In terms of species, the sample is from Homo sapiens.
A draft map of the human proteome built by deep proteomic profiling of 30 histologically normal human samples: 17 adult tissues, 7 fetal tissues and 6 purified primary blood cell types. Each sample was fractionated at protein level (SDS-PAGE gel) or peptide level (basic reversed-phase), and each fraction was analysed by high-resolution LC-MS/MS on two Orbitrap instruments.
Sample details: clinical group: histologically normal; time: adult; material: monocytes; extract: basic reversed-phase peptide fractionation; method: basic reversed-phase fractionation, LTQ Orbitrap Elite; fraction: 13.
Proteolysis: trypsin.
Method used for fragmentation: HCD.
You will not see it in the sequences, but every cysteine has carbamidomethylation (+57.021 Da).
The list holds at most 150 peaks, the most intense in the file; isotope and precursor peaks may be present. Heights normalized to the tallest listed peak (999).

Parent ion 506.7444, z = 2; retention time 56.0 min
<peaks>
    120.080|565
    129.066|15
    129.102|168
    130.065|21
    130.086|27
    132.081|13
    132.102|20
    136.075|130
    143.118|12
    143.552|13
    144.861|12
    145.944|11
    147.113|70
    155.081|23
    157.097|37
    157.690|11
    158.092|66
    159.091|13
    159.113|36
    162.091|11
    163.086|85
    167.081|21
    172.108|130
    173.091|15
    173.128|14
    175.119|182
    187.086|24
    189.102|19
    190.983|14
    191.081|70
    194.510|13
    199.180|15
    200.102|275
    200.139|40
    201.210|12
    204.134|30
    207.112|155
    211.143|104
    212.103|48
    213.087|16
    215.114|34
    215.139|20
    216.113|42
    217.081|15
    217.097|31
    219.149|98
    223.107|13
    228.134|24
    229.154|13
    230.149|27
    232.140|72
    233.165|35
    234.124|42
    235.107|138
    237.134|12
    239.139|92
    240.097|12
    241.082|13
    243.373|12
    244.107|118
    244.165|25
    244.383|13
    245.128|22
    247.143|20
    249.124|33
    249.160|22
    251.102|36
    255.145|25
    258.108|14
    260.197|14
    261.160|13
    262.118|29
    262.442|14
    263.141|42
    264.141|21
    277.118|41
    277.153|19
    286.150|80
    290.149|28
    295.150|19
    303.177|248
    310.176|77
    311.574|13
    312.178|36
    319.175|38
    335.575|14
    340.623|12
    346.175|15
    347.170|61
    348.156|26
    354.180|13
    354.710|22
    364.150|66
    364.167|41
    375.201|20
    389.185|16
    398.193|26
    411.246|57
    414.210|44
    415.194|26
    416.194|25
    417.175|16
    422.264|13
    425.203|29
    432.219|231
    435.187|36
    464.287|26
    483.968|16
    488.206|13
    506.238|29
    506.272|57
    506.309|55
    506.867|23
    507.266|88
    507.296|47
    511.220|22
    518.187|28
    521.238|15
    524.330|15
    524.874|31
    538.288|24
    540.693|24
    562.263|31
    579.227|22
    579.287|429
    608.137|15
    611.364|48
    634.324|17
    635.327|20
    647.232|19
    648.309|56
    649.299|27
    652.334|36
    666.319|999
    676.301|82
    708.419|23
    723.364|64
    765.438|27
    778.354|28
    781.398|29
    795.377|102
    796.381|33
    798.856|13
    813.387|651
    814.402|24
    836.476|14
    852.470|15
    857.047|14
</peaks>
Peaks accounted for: 175.119 = y1 +R, 232.140 = y2 +G, 303.177 = y3 +A, 432.219 = y4 +E, 579.287 = y5 +F, 290.149 = y5++, 666.319 = y6 +S, 813.387 = y7 +F, 200.102 = b2 +[+43.0058]-GV, 347.170 = b3 +F, 158.092 = y1-NH3, 215.114 = y2-NH3, 286.150 = y3-NH3, 414.210 = y4-H2O, 415.194 = y4-NH3, 562.263 = y5-NH3, 648.309 = y6-H2O, 795.377 = y7-H2O, 398.193 = y7-H2O++, 172.108 = a2, 319.175 = a3, 129.066 = int AG, 207.112 = int FS-CO, 217.097 = int FS-H2O, 219.149 = int VF-CO, 235.107 = int FS, 240.097 = int EAG-H2O, 247.143 = int VF, 249.124 = int FE-CO, 258.108 = int EAG, 277.118 = int FE, 348.156 = int FEA, 364.150 = int SFE, 435.187 = int SFEA, 511.220 = int FSFE, 120.080 = imm. F, 796.381 = y7-H2O isotope
Likeliest peptide: [+43.0058]-GVFSFEAGR
Estimated probability: 99%
Elemental formula: C45H65N13O14
Bonds covered: 7 of 8
Protein match: Docking protein 3 (DOK3, Q7L591)
Location: 272-280